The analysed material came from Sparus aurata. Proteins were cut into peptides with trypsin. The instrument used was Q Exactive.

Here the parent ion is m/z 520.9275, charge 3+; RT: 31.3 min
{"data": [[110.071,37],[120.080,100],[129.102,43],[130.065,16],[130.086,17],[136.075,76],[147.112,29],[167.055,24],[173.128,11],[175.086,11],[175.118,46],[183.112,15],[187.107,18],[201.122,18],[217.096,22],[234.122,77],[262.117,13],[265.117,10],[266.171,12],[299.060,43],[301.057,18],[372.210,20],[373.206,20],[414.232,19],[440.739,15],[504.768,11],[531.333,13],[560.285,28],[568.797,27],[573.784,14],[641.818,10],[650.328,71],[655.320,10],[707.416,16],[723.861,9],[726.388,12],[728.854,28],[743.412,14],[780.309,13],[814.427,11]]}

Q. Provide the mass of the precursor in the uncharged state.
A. That works out to 1559.761 Da: (m/z − 1.00728) × 3.

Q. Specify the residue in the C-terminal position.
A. That is arginine (R).

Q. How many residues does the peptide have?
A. Residues: 12.

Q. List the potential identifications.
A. NFYQQHPDVTRR (0.99)

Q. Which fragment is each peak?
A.
m/z 110.071: H immonium
m/z 120.080: F immonium
m/z 136.075: Y immonium
m/z 173.128: VT-CO internal
m/z 175.118: y1
m/z 183.112: VT-H2O internal
m/z 201.122: VT internal
m/z 234.122: a2
m/z 262.117: b2
m/z 266.171: y4 2+
m/z 372.210: y6 2+
m/z 440.739: y7 2+
m/z 504.768: y8 2+
m/z 531.333: y4
m/z 560.285: y9-NH3 2+
m/z 568.797: y9 2+
m/z 641.818: y10-NH3 2+
m/z 650.328: y10 2+
m/z 723.861: y11 2+
m/z 726.388: y6-NH3
m/z 743.412: y6

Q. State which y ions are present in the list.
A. y1, y4, y6, y7, y8, y9, y10 and y11.

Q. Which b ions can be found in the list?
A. b2.

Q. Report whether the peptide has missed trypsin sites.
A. The peptide has 1, after R11.